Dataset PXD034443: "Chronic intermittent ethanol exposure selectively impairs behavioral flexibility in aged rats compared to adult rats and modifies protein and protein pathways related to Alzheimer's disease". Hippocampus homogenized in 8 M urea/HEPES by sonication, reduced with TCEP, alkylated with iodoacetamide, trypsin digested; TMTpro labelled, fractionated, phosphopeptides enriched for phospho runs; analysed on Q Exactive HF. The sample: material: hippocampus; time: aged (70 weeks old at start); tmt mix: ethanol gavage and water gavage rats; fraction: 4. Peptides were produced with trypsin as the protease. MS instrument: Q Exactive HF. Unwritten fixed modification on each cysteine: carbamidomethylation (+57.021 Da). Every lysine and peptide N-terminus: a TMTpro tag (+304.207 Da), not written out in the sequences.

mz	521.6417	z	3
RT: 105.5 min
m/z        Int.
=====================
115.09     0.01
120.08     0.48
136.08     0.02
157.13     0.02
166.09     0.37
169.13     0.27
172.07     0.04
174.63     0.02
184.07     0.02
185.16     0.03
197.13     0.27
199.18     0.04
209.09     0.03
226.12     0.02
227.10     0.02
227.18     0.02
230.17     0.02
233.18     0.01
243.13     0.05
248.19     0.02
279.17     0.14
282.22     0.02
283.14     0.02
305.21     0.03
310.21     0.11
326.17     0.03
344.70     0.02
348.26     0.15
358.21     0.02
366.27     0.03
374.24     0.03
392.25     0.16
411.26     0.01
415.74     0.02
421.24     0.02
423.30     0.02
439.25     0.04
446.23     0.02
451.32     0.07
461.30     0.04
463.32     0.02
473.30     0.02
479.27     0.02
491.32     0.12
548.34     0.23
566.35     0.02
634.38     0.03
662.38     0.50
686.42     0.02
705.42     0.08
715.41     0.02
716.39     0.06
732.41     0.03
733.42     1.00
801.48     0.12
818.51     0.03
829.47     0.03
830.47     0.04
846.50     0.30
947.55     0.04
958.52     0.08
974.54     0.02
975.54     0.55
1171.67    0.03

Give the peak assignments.
120.08 (imm(F)), 166.09 (y1), 169.13 (PV-28 internal), 172.07 (GN internal), 197.13 (PV internal), 199.18 (IL-28 internal), 209.09 (EP-18 internal), 227.10 (EP internal), 227.18 (IL internal), 243.13 (IE internal), 279.17 (y2), 305.21 (cleaved tag), 310.21 (PVI internal), 326.17 (EPV internal), 358.21 (y10^3), 392.25 (b1), 423.30 (PVIL internal), 439.25 (IEPV internal), 463.32 (a2), 473.30 (b2-18), 491.32 (b2), 548.34 (b3), 634.38 (a4), 662.38 (b4), 705.42 (a5), 715.41 (b5-18), 716.39 (b5-17), 733.42 (b5), 818.51 (a6), 829.47 (b6-17), 846.50 (b6), 947.55 (a7), 958.52 (b7-17), 975.54 (b7), 1171.67 (b9)

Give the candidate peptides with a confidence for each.
1. SVGNAIEPVILF - firm